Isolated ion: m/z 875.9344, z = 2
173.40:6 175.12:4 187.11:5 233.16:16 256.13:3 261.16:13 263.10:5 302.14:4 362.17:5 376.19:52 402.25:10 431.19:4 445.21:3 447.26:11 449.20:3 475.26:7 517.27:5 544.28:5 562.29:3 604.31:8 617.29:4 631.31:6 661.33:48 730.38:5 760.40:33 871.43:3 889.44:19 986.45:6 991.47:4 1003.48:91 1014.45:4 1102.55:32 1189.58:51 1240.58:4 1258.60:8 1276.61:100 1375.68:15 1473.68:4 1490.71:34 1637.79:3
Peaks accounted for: 175.12 -> y1 +R; 402.25 -> y3 +QV; 517.27 -> y4 +D; 604.31 -> y5 +S; 661.33 -> y6 +G; 760.40 -> y7 +V; 889.44 -> y8 +Q(+0.98); 1003.48 -> y9 +N; 1102.55 -> y10 +V; 1189.58 -> y11 +S; 1276.61 -> y12 +S; 1375.68 -> y13 +V; 1490.71 -> y14 +D; 1637.79 -> y15 +F; 261.16 -> b2 +IF; 376.19 -> b3 +D; 475.26 -> b4 +V; 562.29 -> b5 +S; 991.47 -> b9; 871.43 -> y8-H2O; 986.45 -> y9-NH3; 1258.60 -> y12-H2O; 1473.68 -> y14-NH3; 544.28 -> b5-H2O; 631.31 -> b6-H2O; 730.38 -> b7-H2O; 233.16 -> a2; 447.26 -> a4; 187.11 -> internal-VS; 263.10 -> internal-FD; 302.14 -> internal-DVS; 362.17 -> internal-FDV; 449.20 -> internal-FDVS
Plausible peptides: {"IFDVSSVNQ(+0.98)VGSDQVR": 0.98}
Modified residues: deamidation on Q9 | Elemental formula: C74H119N21O28 | Cleavages seen: 14 of 15 | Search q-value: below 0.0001 | From protein: Heme-binding protein A (hbpA, A0A0D8FTQ9) | Location: 145-160 | Species: Ferrimicrobium acidiphilum | Observed mass: 1749.854 Da | Stretches of unproven order: Q14-V15

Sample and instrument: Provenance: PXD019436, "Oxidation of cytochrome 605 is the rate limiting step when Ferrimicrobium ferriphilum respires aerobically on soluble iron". The material is from Ferrimicrobium acidiphilum DSM 19497. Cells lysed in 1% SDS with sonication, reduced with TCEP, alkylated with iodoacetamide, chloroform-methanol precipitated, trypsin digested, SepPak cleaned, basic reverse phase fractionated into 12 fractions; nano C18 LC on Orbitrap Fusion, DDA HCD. The sample: run type: fraction series; strain: DSM 19497; material: cells; fraction: basic reverse phase fraction 09. The peptides come from proteins digested with trypsin. Instrument: Orbitrap Fusion; fragmentation: HCD.